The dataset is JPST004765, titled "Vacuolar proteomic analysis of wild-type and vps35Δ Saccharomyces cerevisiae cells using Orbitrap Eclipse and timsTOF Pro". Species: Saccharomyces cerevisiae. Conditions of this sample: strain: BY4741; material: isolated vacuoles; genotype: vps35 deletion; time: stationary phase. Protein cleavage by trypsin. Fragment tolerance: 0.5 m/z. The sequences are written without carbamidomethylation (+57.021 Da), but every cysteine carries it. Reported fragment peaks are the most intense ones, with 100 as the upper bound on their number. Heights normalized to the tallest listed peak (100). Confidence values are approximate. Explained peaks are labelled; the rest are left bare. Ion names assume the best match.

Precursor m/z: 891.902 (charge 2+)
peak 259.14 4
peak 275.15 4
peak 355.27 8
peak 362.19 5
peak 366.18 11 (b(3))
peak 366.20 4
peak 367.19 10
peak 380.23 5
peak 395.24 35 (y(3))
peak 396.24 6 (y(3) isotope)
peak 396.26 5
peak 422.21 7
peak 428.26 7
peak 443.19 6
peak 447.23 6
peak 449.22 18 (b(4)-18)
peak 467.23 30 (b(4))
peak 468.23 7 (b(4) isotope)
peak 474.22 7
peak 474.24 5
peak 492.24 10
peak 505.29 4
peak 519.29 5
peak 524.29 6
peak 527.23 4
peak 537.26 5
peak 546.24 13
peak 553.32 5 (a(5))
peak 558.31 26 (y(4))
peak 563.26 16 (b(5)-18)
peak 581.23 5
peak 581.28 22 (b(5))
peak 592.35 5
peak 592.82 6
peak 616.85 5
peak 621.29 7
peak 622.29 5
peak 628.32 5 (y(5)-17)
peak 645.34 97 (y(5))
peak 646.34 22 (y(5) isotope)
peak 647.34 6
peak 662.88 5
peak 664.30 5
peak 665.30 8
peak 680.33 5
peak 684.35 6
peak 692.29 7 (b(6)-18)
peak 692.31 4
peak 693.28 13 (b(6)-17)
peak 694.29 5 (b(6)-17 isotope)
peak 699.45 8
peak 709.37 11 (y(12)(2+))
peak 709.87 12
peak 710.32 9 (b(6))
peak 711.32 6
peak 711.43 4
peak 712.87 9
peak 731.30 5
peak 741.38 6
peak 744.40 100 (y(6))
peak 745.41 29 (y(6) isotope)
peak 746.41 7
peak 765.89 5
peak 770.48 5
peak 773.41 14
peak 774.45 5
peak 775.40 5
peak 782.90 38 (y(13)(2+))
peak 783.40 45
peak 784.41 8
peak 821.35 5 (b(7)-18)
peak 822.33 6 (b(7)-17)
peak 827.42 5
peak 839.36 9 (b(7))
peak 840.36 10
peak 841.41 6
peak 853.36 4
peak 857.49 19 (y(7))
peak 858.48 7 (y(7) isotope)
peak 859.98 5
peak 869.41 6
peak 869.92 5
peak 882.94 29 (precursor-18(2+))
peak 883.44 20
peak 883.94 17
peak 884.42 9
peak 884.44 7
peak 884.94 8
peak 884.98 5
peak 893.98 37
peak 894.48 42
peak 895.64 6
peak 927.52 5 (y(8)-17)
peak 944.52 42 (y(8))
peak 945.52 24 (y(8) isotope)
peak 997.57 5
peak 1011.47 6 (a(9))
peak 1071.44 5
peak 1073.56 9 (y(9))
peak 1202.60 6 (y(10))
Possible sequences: {"SMFTNEESIVSYYGR": "firm"}
Mods: none; Calculated monoisotopic mass: 1781.7931 Da; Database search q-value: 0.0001; Protein match: Axial budding pattern protein 2 (AXL2, P38928); Residues: 169-183; Residues the ladder does not order: S1-M2, Y13-R15